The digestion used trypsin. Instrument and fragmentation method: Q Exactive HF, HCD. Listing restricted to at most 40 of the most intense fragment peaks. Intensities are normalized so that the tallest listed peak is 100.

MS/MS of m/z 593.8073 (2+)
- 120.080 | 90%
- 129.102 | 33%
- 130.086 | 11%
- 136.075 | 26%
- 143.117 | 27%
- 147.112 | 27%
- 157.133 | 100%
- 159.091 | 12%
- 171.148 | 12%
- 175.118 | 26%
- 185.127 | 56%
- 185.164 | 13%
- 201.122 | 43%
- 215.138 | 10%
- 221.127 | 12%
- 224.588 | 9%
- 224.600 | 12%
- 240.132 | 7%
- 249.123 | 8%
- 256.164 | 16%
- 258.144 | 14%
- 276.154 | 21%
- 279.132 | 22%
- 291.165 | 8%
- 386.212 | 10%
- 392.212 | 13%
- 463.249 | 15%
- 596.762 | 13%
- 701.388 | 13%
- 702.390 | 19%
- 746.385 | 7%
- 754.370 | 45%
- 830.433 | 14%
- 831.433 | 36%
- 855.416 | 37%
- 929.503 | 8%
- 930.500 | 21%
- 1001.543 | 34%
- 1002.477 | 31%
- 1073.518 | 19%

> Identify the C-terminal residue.
Lysine, written K.

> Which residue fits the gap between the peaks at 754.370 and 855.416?
A difference of 101.046 is observed; it matches threonine (T), residue mass 101.048.

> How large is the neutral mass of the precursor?
From (m/z − 1.00728) × 2 we get 1185.600 Da.

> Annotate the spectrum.
imm(F)	120.080
y1-H2O	129.102
y1-NH3	130.086
y1	147.112
a2	157.133
b2	185.127
FT-CO internal	221.127
FT internal	249.123
y3	291.165
y4	392.212
y5	463.249
y8	754.370
y9	855.416
y10	1002.477
y11	1073.518

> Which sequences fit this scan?
* IAFTGSFATGSK | firm, 99%